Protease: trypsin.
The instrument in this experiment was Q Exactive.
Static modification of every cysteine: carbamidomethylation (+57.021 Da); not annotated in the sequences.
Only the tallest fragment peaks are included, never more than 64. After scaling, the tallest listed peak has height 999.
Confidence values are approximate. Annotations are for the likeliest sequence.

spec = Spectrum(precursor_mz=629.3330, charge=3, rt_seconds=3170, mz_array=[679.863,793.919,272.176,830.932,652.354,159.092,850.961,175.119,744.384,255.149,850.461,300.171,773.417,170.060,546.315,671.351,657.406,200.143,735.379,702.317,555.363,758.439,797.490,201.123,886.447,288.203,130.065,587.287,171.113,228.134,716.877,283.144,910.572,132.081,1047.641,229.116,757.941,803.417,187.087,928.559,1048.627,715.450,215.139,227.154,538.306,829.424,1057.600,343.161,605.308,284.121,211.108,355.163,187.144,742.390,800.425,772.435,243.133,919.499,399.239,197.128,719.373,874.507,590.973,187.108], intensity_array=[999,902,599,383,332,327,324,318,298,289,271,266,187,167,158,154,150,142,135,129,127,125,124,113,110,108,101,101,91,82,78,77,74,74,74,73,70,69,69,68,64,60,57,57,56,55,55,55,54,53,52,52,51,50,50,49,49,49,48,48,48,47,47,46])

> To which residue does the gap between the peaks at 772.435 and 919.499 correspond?
The difference is 147.064, which corresponds to phenylalanine (F), residue mass 147.068.

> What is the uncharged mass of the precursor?
1884.977 Da. Working: subtract the proton mass 1.00728 from the m/z, then multiply by 3.

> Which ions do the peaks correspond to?
175.12 [y1 +R], 657.41 [y7], 772.44 [y8 +D], 919.50 [y9 +F], 538.31 [y10^2+ +R], 679.86 [y13^2+ +PGE], 744.38 [y14^2+ +E], 793.92 [y15^2+ +V], 850.46 [y16^2+ +L], 300.17 [b2 +WL], 399.24 [b3 +V], 1057.60 [y10-18], 671.35 [y13-17^2+], 735.38 [y14-18^2+], 272.18 [a2], 171.11 [int. AV], 228.13 [int. GAV], 702.32 [int. PGERFD], 159.09 [imm(W)], 850.96 [y16^2+ iso1]

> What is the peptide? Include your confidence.
WLVEPGERFDAGAVLAR
Match confidence: very high, 99%

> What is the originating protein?
WD-repeat protein (FRAAL0698, Q0RST7), residues 365 to 381.